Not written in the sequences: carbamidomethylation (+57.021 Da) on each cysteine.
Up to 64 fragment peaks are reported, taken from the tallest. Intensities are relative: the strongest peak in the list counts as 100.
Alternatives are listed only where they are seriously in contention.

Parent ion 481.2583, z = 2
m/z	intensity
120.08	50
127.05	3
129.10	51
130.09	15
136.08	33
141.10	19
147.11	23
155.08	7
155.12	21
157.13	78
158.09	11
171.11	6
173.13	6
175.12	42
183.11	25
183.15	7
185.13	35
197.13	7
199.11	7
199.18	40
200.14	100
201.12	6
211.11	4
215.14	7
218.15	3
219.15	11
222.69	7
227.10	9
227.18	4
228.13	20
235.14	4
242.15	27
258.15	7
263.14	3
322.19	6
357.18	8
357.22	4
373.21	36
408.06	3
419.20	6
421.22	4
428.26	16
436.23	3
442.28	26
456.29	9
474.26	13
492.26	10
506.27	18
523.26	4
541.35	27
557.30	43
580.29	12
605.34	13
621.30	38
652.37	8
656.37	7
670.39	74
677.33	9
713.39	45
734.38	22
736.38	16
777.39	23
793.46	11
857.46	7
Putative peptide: ALGVN[+0.9840]AM[+15.9949]LR
Match confidence: 85%
Other candidates: NIELAVM[+15.9949]R, probability 5%
Another sequence also explains some of the peaks.
Mods: deamidation on N5 and oxidation on M7
Molecular formula: C40H72N12O13S
Precursor error: -4.4 ppm
Explained intensity: 32%
Taxon: Mus musculus
Measured neutral mass: 960.502 Da
Stretches of unproven order: A1-L2, A6-L8
Assigned peaks, taking the likeliest candidate: a(2) 157.13, y(1)-NH3 158.09, y(1) 175.12, b(2) 185.13, b(3) 242.15, y(4)-CH4SO 442.28, y(4) 506.27, y(5)-CH4SO 557.30, y(5) 621.30, y(6)-CH4SO 656.37, y(7)-CH4SO 713.39, y(7) 777.39

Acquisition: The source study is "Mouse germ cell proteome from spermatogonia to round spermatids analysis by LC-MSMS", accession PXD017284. Sample from Mus musculus. The sample: material: male germ cells; fraction: fraction 3. Digestion enzyme: trypsin. How were the spectra acquired? On Q Exactive HF, using HCD.